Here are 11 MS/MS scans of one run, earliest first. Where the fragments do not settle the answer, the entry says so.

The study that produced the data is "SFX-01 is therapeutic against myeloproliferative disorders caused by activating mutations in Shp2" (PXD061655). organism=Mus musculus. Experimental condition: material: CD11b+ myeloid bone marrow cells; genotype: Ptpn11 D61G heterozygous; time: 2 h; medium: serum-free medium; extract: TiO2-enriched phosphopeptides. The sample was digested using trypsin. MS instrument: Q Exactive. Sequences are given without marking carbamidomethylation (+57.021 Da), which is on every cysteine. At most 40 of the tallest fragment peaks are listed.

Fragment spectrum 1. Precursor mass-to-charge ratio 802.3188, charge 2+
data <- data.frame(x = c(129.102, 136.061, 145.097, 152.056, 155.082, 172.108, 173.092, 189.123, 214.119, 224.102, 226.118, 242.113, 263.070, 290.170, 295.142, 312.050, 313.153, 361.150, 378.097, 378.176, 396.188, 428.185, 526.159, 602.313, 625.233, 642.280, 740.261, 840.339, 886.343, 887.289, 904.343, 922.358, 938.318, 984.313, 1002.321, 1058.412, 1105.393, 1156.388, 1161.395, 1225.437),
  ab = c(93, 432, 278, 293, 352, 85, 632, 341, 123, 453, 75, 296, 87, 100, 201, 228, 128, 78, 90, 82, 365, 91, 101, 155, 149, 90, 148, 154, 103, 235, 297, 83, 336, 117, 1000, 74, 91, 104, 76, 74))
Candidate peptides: {"SRS(+79.97)DVDM(+15.99)DPGSATAV": "80%", "S(+79.97)RSDVDM(+15.99)DPGSATAV": "15%"}
Too few site-determining ions to place the modification firmly.
Interpreted peaks, taking the likeliest candidate:
m/z 189.123: y2
m/z 224.102: internal-PGS-H2O
m/z 242.113: internal-PGS
m/z 290.170: y3
m/z 378.097: internal-DM(+15.99)D
m/z 428.185: b4-H3PO4
m/z 526.159: b4
m/z 602.313: y7
m/z 625.233: b5
m/z 642.280: b6-H3PO4
m/z 740.261: b6
m/z 887.289: b7
m/z 904.343: b8-H3PO4
m/z 938.318: b8-CH4SO
m/z 984.313: b8-H2O
m/z 1002.321: b8
m/z 1058.412: b10-H3PO4
m/z 1156.388: b10

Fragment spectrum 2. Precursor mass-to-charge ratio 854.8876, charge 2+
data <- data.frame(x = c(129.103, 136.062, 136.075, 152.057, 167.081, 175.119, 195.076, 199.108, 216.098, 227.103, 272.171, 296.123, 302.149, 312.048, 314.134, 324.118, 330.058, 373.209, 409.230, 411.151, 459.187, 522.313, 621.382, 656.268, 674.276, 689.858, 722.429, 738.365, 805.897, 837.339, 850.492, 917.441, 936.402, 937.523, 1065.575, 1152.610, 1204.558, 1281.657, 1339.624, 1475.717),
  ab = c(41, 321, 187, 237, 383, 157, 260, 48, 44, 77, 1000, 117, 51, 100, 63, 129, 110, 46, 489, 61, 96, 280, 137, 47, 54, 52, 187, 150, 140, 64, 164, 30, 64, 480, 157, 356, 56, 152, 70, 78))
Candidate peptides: {"YS(+79.97)PESQSQTVLHPR": "99%"}
Monoisotopic mass: 1707.7618 Da
Interpreted peaks:
m/z 136.075: Imm-Y
m/z 175.119: y1
m/z 199.108: internal-PE-CO
m/z 216.098: internal-SQ
m/z 227.103: internal-PE
m/z 272.171: y2
m/z 296.123: internal-PES-H2O
m/z 314.134: internal-PES
m/z 409.230: y3
m/z 459.187: b4-H3PO4
m/z 522.313: y4
m/z 621.382: y5
m/z 674.276: b6-H3PO4
m/z 689.858: y12(2+)
m/z 722.429: y6
m/z 805.897: precursor-H3PO4(2+)
m/z 850.492: y7
m/z 937.523: y8
m/z 1065.575: y9
m/z 1152.610: y10
m/z 1281.657: y11
m/z 1339.624: b12-H3PO4

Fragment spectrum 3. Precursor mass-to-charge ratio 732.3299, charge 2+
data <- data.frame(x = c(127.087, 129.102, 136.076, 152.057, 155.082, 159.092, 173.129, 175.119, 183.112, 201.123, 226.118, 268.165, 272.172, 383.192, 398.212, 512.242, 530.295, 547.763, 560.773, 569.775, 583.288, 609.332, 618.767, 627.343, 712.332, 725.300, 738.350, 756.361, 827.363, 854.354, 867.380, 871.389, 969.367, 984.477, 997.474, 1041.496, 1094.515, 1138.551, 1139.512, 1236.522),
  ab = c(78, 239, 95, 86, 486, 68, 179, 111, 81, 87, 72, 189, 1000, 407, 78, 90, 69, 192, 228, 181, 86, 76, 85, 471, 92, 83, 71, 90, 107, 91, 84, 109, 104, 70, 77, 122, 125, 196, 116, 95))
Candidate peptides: {"AGVPGLDEANTS(+79.97)PR": "95%"}
Monoisotopic mass: 1462.6453 Da
Interpreted peaks:
m/z 175.119: y1
m/z 268.165: internal-PGL
m/z 272.172: y2
m/z 383.192: internal-PGLD
m/z 569.775: y11-H3PO4(2+)
m/z 618.767: y11(2+)
m/z 725.300: y6
m/z 756.361: y7-H3PO4
m/z 871.389: y8-H3PO4
m/z 969.367: y8
m/z 984.477: y9-H3PO4
m/z 1041.496: y10-H3PO4
m/z 1094.515: b12-H3PO4
m/z 1138.551: y11-H3PO4
m/z 1236.522: y11

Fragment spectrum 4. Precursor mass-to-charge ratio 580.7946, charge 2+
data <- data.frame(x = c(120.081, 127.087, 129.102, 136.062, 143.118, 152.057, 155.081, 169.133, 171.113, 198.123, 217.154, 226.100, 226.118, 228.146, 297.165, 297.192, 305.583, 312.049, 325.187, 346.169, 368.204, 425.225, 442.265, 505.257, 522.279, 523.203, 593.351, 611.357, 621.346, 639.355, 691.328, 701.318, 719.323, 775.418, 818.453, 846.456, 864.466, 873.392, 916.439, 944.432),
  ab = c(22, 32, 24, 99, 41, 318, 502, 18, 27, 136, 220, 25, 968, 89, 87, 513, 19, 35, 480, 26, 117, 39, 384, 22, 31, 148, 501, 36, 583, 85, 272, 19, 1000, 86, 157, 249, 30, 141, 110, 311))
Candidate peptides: {"RAS(+79.97)AGPVPGAVV": "99%"}
Monoisotopic mass: 1159.5751 Da; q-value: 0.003
Interpreted peaks:
m/z 127.087: internal-GP-CO
m/z 143.118: internal-AV-CO
m/z 155.081: internal-GP
m/z 171.113: internal-AV
m/z 217.154: y2
m/z 226.118: internal-AGP
m/z 228.146: b2
m/z 297.165: b3-H3PO4
m/z 325.187: internal-AGPV
m/z 368.204: b4-H3PO4
m/z 425.225: b5-H3PO4
m/z 442.265: y5
m/z 522.279: b6-H3PO4
m/z 523.203: b5
m/z 621.346: b7-H3PO4
m/z 691.328: a7
m/z 701.318: b7-H2O
m/z 719.323: b7
m/z 775.418: b9-H3PO4
m/z 846.456: b10-H3PO4
m/z 873.392: b9
m/z 916.439: a10
m/z 944.432: b10

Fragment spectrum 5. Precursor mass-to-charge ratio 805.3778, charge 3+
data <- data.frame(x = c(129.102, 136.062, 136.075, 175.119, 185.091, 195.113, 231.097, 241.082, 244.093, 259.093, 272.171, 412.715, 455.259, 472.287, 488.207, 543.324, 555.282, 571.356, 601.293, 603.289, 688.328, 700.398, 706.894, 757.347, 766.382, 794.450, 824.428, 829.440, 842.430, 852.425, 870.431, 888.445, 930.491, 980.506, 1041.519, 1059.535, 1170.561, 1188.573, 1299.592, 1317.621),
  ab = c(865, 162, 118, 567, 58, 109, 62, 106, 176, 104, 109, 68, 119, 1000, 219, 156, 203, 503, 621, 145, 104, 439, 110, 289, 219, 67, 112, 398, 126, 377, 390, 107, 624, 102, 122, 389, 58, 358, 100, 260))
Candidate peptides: {"DRSELSS(+79.97)LKEEETEEVPSLR isolated at M+1": "90%", "DRSELS(+79.97)SLKEEETEEVPSLR isolated at M+1": "10%"}
Too few site-determining ions to place the modification firmly.
Monoisotopic mass: 2412.1057 Da; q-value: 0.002
Interpreted peaks, taking the likeliest candidate:
m/z 175.119: y1
m/z 185.091: internal-PS
m/z 231.097: internal-ET
m/z 241.082: internal-EE-H2O
m/z 259.093: internal-EE
m/z 455.259: y4-NH3
m/z 472.287: y4
m/z 488.207: b4
m/z 571.356: y5
m/z 601.293: b5
m/z 688.328: b6
m/z 700.398: y6
m/z 757.347: b7-H3PO4
m/z 829.440: y7
m/z 870.431: b8-H3PO4
m/z 930.491: y8
m/z 1041.519: y9-H2O
m/z 1059.535: y9
m/z 1170.561: y10-H2O
m/z 1188.573: y10
m/z 1317.621: y11

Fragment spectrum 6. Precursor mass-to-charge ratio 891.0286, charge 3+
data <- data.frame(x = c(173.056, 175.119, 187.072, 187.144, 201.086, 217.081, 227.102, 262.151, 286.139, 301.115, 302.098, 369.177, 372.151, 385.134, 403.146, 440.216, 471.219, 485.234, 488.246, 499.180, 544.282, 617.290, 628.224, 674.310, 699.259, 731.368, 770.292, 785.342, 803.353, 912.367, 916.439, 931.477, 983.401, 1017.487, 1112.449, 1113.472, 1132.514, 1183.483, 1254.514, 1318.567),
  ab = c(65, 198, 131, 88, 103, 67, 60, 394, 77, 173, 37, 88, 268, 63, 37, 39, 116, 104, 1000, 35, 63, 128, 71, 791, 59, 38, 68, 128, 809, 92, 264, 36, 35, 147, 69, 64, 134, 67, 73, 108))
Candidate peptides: {"GDQALGS(+79.97)DGEAEAAGEDTIEGEPESR isolated at M+1": "99%"}
Monoisotopic mass: 2669.0614 Da; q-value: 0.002
Interpreted peaks:
m/z 173.056: b2
m/z 175.119: y1
m/z 187.072: internal-GE
m/z 201.086: internal-EA
m/z 217.081: internal-DT
m/z 227.102: internal-EP
m/z 262.151: y2
m/z 301.115: b3
m/z 302.098: internal-DGE
m/z 372.151: b4
m/z 403.146: internal-GEDT
m/z 471.219: y4-NH3
m/z 485.234: b5
m/z 488.246: y4
m/z 617.290: y5
m/z 674.310: y6
m/z 785.342: y7-H2O
m/z 803.353: y7
m/z 912.367: b10-H3PO4
m/z 916.439: y8
m/z 983.401: b11-H3PO4
m/z 1017.487: y9
m/z 1112.449: b12-H3PO4
m/z 1132.514: y10
m/z 1183.483: b13-H3PO4
m/z 1254.514: b14-H3PO4
m/z 1318.567: y12

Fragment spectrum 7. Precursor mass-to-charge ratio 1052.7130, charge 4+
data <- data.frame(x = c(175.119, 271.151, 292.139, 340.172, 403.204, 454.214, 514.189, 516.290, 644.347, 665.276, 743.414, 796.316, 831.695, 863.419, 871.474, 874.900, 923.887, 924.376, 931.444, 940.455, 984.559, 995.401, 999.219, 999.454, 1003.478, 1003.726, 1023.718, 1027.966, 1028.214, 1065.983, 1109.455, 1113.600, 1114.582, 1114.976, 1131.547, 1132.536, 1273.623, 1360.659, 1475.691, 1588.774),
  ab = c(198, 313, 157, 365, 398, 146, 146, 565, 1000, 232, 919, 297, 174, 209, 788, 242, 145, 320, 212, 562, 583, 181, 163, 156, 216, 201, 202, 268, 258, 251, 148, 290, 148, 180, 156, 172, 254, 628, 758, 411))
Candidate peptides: {"RNS(+79.97)NLMQANQTENHQLAES(+79.97)PGHLDSCELQVQLNNR isolated at M+2": "99%"}
Monoisotopic mass: 4204.8205 Da
Interpreted peaks:
m/z 175.119: y1
m/z 271.151: b2
m/z 292.139: internal-PGH
m/z 340.172: b3-H3PO4
m/z 403.204: y3
m/z 454.214: b4-H3PO4
m/z 516.290: y4
m/z 644.347: y5
m/z 665.276: b5
m/z 743.414: y6
m/z 796.316: b6
m/z 863.419: y14(2+)
m/z 871.474: y7
m/z 874.900: b15-H3PO4(2+)
m/z 923.887: b15(2+)
m/z 924.376: b7
m/z 931.444: b16-H3PO4(2+)
m/z 940.455: y16(2+)
m/z 984.559: y8
m/z 1109.455: b9
m/z 1113.600: y9
m/z 1114.976: b19-H3PO4(2+)
m/z 1131.547: y20-H3PO4(2+)
m/z 1273.623: y10
m/z 1360.659: y11
m/z 1475.691: y12
m/z 1588.774: y13

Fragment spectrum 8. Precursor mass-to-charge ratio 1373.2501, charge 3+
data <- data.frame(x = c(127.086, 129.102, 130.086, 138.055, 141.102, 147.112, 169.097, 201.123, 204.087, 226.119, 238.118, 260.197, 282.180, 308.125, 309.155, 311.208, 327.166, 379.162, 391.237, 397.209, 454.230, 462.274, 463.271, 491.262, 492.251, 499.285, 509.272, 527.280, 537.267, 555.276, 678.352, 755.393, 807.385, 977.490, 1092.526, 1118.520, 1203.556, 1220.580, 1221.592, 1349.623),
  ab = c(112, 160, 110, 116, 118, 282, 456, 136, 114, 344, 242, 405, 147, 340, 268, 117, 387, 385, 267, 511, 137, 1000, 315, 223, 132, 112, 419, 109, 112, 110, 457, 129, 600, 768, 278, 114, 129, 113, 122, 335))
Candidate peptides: {"LSTGPALDSEYSEEFQEDDTQS(+79.97)EKEQDAVETDAMIK isolated at M+2": "35%", "LSTGPALDSEYS(+79.97)EEFQEDDTQSEKEQDAVETDAMIK isolated at M+2": "25%", "LSTGPALDS(+79.97)EYSEEFQEDDTQSEKEQDAVETDAMIK isolated at M+2": "15%", "LSTGPALDSEYSEEFQEDDT(+79.97)QSEKEQDAVETDAMIK isolated at M+2": "10%", "something else": "15%"}
Too few site-determining ions to place the modification firmly.
Interpreted peaks, taking the likeliest candidate:
m/z 129.102: y1-H2O
m/z 130.086: y1-NH3
m/z 141.102: internal-PA-CO
m/z 147.112: y1
m/z 169.097: internal-PA
m/z 201.123: b2
m/z 226.119: internal-GPA
m/z 260.197: y2
m/z 282.180: internal-PAL
m/z 327.166: internal-TGPA
m/z 391.237: y3
m/z 397.209: internal-PALD
m/z 462.274: y4
m/z 499.285: a6
m/z 509.272: b6-H2O
m/z 527.280: b6
m/z 678.352: y6
m/z 755.393: b8
m/z 807.385: y7
m/z 977.490: y9
m/z 1092.526: y10
m/z 1203.556: b12-H2O
m/z 1220.580: y11
m/z 1221.592: y11+i
m/z 1349.623: y12

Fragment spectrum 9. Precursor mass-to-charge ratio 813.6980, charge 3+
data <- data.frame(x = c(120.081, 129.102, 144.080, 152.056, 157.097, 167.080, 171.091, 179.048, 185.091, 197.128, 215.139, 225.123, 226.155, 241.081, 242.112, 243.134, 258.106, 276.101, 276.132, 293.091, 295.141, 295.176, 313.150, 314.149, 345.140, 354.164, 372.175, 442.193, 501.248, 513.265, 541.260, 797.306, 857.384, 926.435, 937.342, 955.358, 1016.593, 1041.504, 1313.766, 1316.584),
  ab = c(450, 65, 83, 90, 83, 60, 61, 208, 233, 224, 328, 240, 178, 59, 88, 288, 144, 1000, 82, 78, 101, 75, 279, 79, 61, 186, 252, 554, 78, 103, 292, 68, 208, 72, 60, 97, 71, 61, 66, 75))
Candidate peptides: {"ELELPSQEVPSFQGTES(+79.97)PKPC": "85%", "something else": "15%"}
Monoisotopic mass: 2438.0713 Da; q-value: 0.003
Interpreted peaks:
m/z 120.081: Imm-F
m/z 157.097: internal-PS-CO
m/z 167.080: internal-PS-H2O
m/z 179.048: y1
m/z 185.091: internal-PS
m/z 197.128: internal-VP
m/z 215.139: a2
m/z 225.123: b2-H2O
m/z 226.155: internal-PK
m/z 243.134: b2
m/z 258.106: internal-QE
m/z 276.101: y2
m/z 276.132: internal-FQ
m/z 295.141: internal-PSQ-H2O
m/z 313.150: internal-PSQ
m/z 345.140: internal-SQE
m/z 354.164: b3-H2O
m/z 372.175: b3
m/z 442.193: internal-PSQE
m/z 501.248: y4
m/z 541.260: internal-PSQEV
m/z 857.384: y8-H3PO4
m/z 937.342: y8-H2O
m/z 955.358: y8
m/z 1316.584: y12-H3PO4

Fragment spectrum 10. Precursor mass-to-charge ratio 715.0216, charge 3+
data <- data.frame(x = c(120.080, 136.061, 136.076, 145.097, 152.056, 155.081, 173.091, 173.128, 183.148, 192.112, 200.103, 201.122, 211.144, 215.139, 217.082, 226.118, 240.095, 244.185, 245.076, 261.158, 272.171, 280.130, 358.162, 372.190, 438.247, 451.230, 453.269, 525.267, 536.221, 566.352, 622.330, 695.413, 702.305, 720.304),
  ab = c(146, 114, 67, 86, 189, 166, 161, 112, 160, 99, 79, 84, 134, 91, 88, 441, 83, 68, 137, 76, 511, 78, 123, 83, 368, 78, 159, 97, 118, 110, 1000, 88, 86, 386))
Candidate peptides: {"ATAQPIIEILDEQPSPS(+79.97)PR isolated at M+1": "90%"}
Monoisotopic mass: 2141.0406 Da; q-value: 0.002
Interpreted peaks:
m/z 145.097: a2
m/z 155.081: b2-H2O
m/z 173.091: b2
m/z 183.148: internal-PI-CO
m/z 200.103: internal-AQ
m/z 211.144: internal-PI
m/z 217.082: internal-DE-CO
m/z 226.118: b3-H2O
m/z 245.076: internal-DE
m/z 272.171: y2
m/z 358.162: internal-LDE
m/z 372.190: b4
m/z 438.247: y4-H3PO4
m/z 451.230: b5-H2O
m/z 453.269: internal-PIIE
m/z 536.221: y4
m/z 566.352: internal-PIIEI
m/z 622.330: y6-H3PO4
m/z 695.413: b7
m/z 720.304: y6

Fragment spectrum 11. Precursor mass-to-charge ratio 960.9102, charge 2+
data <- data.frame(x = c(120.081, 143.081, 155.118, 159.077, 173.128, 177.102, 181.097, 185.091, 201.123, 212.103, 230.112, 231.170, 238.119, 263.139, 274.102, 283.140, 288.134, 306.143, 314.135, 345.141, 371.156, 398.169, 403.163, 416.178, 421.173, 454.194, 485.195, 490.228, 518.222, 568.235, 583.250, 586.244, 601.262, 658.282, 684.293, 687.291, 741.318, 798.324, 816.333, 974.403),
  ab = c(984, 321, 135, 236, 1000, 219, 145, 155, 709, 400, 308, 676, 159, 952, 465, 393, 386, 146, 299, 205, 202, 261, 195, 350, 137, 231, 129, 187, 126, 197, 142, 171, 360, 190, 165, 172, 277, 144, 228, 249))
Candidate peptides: {"AASADSTTEGT(+79.97)PTDGFTVL": "65%", "AASADSTT(+79.97)EGTPTDGFTVL": "5%", "something else": "30%"}
Too few site-determining ions to place the modification firmly.
Interpreted peaks, taking the likeliest candidate:
m/z 120.081: Imm-F
m/z 143.081: b2
m/z 212.103: b3-H2O
m/z 230.112: b3
m/z 231.170: y2
m/z 274.102: internal-SAD
m/z 283.140: b4-H2O
m/z 288.134: internal-GFT-H2O
m/z 306.143: internal-GFT
m/z 314.135: internal-PTD
m/z 345.141: internal-ASAD
m/z 371.156: internal-PTDG
m/z 398.169: b5-H2O
m/z 416.178: b5
m/z 421.173: internal-TDGF
m/z 485.195: b6-H2O
m/z 518.222: internal-PTDGF
m/z 586.244: b7-H2O
m/z 687.291: b8-H2O
m/z 816.333: b9-H2O
m/z 974.403: b11-H3PO4